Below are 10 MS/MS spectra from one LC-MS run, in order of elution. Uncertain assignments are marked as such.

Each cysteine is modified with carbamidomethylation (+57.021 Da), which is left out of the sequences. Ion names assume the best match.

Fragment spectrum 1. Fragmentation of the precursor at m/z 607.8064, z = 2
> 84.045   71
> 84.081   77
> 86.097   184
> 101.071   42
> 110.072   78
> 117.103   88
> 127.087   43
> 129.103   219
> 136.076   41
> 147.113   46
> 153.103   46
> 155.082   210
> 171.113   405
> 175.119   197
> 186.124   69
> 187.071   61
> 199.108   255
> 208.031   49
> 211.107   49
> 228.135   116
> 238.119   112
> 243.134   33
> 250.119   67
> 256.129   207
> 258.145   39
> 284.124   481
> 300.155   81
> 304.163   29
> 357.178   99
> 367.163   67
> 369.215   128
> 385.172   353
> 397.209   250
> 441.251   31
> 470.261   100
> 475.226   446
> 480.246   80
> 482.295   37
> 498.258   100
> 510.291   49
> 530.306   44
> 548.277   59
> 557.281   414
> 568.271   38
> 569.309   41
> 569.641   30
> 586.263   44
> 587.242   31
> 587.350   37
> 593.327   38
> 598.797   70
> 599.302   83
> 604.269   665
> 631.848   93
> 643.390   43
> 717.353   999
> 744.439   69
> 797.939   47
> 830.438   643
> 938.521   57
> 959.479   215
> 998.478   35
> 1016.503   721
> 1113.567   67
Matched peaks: 84.05 (E-H2O immonium), 86.10 (L/I immonium), 127.09 (PG-CO internal), 155.08 (PG internal), 171.11 (a2), 175.12 (y1), 187.07 (GE internal), 199.11 (b2), 228.14 (a3), 238.12 (b3-H2O), 243.13 (EI internal), 256.13 (b3), 284.12 (PGE internal), 300.16 (GEI internal), 304.16 (y2), 357.18 (a4), 367.16 (b4-H2O), 385.17 (b4), 397.21 (PGEI internal), 470.26 (a5), 475.23 (y4), 480.25 (y8^2), 498.26 (b5), 510.29 (PGEII internal), 548.28 (y10-H2O^2), 557.28 (y10^2), 586.26 (y5-H2O), 587.24 (y5-NH3), 593.33 (b6-H2O), 598.80 (precursor-H2O^2), 599.30 (precursor-H2O^2 iso1), 604.27 (y5), 717.35 (y6), 830.44 (y7), 959.48 (y8), 1016.50 (y9)
Candidate sequences:
  TPGEIIEGNER - 99%

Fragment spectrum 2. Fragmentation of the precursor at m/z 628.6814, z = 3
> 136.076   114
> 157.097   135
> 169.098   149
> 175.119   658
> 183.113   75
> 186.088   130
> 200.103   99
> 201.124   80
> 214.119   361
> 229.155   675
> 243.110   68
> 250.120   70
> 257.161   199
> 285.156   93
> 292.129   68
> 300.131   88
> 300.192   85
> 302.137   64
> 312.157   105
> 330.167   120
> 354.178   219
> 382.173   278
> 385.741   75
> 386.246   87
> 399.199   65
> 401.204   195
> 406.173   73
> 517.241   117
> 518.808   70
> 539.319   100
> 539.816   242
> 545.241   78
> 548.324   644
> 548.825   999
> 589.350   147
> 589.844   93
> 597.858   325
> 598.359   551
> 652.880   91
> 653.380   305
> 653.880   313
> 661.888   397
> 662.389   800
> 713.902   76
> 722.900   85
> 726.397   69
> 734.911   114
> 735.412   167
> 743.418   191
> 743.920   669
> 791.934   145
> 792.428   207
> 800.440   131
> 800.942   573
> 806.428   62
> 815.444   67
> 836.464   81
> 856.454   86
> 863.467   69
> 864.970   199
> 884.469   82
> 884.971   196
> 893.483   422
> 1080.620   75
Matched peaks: 136.08 (Y immonium), 157.10 (b2), 175.12 (y1), 186.09 (GGA internal), 214.12 (b3), 243.11 (GAN internal), 257.16 (a4), 285.16 (b4), 300.13 (GGAN internal), 382.17 (b5-NH3), 385.74 (y6^2), 399.20 (b5), 406.17 (NYQ internal), 539.32 (y9-H2O^2), 539.82 (y9-NH3^2), 545.24 (b6-NH3), 548.32 (y9^2), 589.35 (y10-NH3^2), 597.86 (y10^2), 652.88 (y11-H2O^2), 653.38 (y11-NH3^2), 653.88 (y11-NH3^2 iso1), 661.89 (y11^2), 734.91 (y12-NH3^2), 735.41 (y12-NH3^2 iso1), 743.42 (y12^2), 791.93 (y13-NH3^2), 800.44 (y13^2), 884.47 (y16-NH3^2)
Candidate sequences:
  VGGANYQVPVEVRPSRR - 99%

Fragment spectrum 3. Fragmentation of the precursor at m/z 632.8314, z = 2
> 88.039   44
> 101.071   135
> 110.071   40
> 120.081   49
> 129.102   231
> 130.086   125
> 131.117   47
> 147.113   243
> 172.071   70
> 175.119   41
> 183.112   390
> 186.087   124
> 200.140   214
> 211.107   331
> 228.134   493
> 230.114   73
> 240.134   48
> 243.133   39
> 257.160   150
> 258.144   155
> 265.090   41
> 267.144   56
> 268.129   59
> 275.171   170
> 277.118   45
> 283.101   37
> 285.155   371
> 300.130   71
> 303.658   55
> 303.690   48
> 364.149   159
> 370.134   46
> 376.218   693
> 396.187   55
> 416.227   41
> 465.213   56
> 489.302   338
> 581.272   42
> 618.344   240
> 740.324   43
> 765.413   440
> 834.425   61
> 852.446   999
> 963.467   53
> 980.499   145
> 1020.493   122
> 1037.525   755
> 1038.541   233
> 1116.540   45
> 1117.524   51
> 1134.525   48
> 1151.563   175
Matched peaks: 101.07 (Q immonium), 120.08 (F immonium), 129.10 (y1-H2O), 130.09 (y1-NH3), 147.11 (y1), 172.07 (NG internal), 186.09 (GQ internal), 200.14 (a2), 211.11 (b2-NH3), 228.13 (b2), 230.11 (TQ internal), 243.13 (EI internal), 257.16 (a3), 258.14 (y2-NH3), 267.14 (b3-H2O), 268.13 (b3-NH3), 275.17 (y2), 277.12 (FE internal), 285.16 (b3), 300.13 (NGQ internal), 364.15 (SFE internal), 376.22 (y3), 396.19 (b4-NH3), 489.30 (y4), 618.34 (y5), 765.41 (y6), 852.45 (y7), 980.50 (y8), 1020.49 (y9-NH3), 1037.53 (y9), 1151.56 (y10)
Candidate sequences:
  LNGQSFEITQK - 99%

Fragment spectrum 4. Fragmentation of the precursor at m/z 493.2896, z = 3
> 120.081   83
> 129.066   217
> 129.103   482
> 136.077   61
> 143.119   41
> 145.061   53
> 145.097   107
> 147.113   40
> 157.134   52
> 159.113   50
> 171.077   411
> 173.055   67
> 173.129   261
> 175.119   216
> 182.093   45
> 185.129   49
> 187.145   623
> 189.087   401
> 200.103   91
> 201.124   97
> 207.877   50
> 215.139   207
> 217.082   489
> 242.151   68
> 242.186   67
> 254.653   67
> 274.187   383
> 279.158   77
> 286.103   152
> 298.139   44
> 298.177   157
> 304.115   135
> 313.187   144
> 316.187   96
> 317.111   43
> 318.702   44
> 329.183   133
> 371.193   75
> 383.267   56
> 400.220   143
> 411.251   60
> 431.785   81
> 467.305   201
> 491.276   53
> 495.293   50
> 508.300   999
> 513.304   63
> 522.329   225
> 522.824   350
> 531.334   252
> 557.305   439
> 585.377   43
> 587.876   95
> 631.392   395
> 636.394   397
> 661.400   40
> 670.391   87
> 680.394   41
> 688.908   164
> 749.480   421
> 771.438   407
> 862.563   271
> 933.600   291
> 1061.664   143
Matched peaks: 157.13 (AL-CO internal), 173.13 (SI-CO internal), 175.12 (y1), 185.13 (AL internal), 189.09 (a2), 200.10 (QA internal), 201.12 (SI internal), 217.08 (b2), 242.15 (IQ internal), 242.19 (LK internal), 254.65 (y4^2), 274.19 (y2), 286.10 (b3-H2O), 304.12 (b3), 313.19 (IQA internal), 318.70 (y5^2), 329.18 (SIQ internal), 400.22 (SIQA internal), 411.25 (y3), 431.79 (y7^2), 467.31 (y8^2), 491.28 (y4-NH3), 508.30 (y4), 522.82 (y9-NH3^2), 531.33 (y9^2), 587.88 (y10^2), 631.39 (y11^2), 636.39 (y5), 680.39 (y12-NH3^2), 688.91 (y12^2), 749.48 (y6), 862.56 (y7), 933.60 (y8), 1061.66 (y9)
Candidate sequences:
  TDSIQALLKPHVR - 99%

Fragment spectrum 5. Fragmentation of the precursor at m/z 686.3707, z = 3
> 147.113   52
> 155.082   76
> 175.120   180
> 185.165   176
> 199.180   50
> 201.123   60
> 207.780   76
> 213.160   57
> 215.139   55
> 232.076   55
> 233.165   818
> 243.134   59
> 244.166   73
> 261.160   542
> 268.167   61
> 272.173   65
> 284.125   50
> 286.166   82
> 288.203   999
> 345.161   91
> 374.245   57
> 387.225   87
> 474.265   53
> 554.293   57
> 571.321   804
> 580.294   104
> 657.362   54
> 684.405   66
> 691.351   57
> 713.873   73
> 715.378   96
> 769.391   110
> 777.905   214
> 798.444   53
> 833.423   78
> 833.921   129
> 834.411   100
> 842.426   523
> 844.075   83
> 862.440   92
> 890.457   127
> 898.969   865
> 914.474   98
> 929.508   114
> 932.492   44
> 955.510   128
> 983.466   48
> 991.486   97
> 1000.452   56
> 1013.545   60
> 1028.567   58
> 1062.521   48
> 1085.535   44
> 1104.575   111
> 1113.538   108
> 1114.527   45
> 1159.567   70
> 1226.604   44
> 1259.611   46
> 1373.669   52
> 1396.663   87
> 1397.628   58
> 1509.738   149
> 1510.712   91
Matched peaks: 175.12 (y1), 215.14 (IE-CO internal), 233.17 (a2), 243.13 (IE internal), 261.16 (b2), 284.13 (PAD internal), 286.17 (y5^2), 288.20 (y2), 374.25 (b3), 474.27 (y4), 554.29 (y5-NH3), 571.32 (y5), 684.41 (y6), 713.87 (y12^2), 769.39 (y13-NH3^2), 777.91 (y13^2), 798.44 (y7), 833.42 (y14-H2O^2), 833.92 (y14-NH3^2), 842.43 (y14^2), 890.46 (y15-NH3^2), 898.97 (y15^2), 955.51 (y16^2), 1013.55 (y9)
Candidate sequences:
  FLIEQQRETNNLPADLR - 99%

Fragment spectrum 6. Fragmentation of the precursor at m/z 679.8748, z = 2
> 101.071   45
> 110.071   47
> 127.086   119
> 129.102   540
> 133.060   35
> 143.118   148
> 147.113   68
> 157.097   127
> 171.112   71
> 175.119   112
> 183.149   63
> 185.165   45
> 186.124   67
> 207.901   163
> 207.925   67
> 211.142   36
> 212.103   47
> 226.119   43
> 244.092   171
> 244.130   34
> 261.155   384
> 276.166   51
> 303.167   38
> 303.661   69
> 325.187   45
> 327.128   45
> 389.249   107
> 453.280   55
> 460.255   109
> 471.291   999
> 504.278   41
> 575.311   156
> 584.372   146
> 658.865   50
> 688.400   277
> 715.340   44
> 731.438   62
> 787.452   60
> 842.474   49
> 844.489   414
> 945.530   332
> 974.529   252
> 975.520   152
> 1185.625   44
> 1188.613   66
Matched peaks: 101.07 (Q immonium), 143.12 (a2), 171.11 (b2), 175.12 (y1), 276.17 (y2), 389.25 (y3), 504.28 (y4), 575.31 (y5), 688.40 (y6), 787.45 (y7), 844.49 (y8), 945.53 (y9), 1188.61 (y11)
Candidate sequences:
  VADQTGVLADITR - 99%

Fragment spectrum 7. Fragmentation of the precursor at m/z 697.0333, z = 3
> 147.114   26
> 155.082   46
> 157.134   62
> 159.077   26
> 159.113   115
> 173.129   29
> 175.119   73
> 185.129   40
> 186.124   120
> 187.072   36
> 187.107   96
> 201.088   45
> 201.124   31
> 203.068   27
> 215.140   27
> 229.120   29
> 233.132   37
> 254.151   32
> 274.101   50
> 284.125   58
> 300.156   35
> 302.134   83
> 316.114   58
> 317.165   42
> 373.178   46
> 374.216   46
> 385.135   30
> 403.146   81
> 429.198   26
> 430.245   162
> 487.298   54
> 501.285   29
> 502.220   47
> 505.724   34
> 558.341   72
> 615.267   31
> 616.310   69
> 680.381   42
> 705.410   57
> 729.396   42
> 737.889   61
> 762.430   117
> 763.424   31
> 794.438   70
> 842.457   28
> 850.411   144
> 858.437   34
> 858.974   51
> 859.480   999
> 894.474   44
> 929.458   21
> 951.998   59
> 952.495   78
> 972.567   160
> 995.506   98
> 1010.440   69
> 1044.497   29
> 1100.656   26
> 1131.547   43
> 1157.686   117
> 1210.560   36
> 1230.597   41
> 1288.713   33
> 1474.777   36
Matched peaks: 155.08 (PG internal), 157.13 (AL-CO internal), 159.08 (DA-CO internal), 159.11 (a2), 175.12 (y1), 185.13 (AL internal), 186.12 (GK internal), 187.07 (DA internal), 187.11 (b2), 201.09 (AE internal), 201.12 (ID-CO internal), 203.07 (SD internal), 229.12 (ID internal), 284.13 (b3-H2O), 300.16 (IDA internal), 302.13 (b3), 316.11 (DAE internal), 317.17 (MGK internal), 373.18 (b4), 374.22 (y3), 403.15 (SDAE internal), 429.20 (DAEI internal), 430.25 (y8^2), 487.30 (y4), 502.22 (b5), 558.34 (y5), 680.38 (y13^2), 705.41 (y6), 729.40 (y14-NH3^2), 737.89 (y14^2), 762.43 (y7), 794.44 (y15^2), 842.46 (y8-NH3), 858.44 (b17^2), 858.97 (y16^2), 859.48 (y8), 894.47 (y17^2), 952.00 (y18^2), 952.50 (y18^2 iso1), 972.57 (y9), 995.51 (y19^2), 1100.66 (y10), 1157.69 (y11), 1230.60 (b12), 1288.71 (y12), 1474.78 (y14)
Candidate sequences:
  VSDAEIDAMGKIPGFALAQR - 99%

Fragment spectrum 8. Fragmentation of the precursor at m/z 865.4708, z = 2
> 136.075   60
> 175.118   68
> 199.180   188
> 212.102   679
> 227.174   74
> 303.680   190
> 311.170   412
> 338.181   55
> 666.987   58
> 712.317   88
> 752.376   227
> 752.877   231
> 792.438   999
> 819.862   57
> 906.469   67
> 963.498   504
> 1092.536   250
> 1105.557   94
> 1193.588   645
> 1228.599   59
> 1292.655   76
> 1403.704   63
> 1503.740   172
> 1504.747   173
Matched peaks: 136.08 (Y immonium), 175.12 (y1), 199.18 (a2), 212.10 (PN internal), 227.17 (b2), 311.17 (PNV internal), 338.18 (y2), 752.38 (y13^2), 752.88 (y13^2 iso1), 792.44 (y6), 906.47 (y7), 963.50 (y8), 1092.54 (y9), 1193.59 (y10), 1292.66 (y11), 1503.74 (y13), 1504.75 (y13 iso1)
Candidate sequences:
  LLPNVTEGNPPLFYR - 99%

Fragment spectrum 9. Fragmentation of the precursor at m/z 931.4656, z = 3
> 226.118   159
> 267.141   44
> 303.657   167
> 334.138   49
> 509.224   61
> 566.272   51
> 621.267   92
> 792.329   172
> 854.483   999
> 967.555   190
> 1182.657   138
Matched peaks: 226.12 (PQ internal), 334.14 (AFD internal), 621.27 (b5), 792.33 (b7), 854.48 (y9), 967.56 (y10), 1182.66 (y12)
Candidate sequences:
  IM[Oxidation]M[Oxidation]NVGNPQLAFDFSQLPNAGVGLAR - 60%

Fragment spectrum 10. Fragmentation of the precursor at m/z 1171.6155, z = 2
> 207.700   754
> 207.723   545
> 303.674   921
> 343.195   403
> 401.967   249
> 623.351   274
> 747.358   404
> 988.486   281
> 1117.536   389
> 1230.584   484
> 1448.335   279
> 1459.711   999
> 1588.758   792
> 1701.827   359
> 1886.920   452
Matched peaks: 343.20 (b4), 623.35 (b7-H2O), 747.36 (y6), 988.49 (y8), 1117.54 (y9), 1459.71 (y12), 1588.76 (y13), 1701.83 (y14), 1886.92 (y16)
Candidate sequences:
  TVAAINALETQIEQLTDDQLR - 90%

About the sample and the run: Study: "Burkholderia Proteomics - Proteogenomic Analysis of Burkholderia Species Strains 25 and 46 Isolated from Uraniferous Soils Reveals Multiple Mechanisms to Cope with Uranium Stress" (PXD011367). The sample originates from Burkholderia sp. H5.7(2011). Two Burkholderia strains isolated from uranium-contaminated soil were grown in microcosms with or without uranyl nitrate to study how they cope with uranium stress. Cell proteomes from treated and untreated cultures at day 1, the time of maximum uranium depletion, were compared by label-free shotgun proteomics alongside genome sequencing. Sample conditions: strain: SRS-46; genome: SAMN08567954; material: cells; treatment: untreated (no uranium); dose: 0 µM uranium; time: 1 day; medium: 4 M medium with 0.04% yeast extract. Digested with trypsin. Spectra from Q Exactive.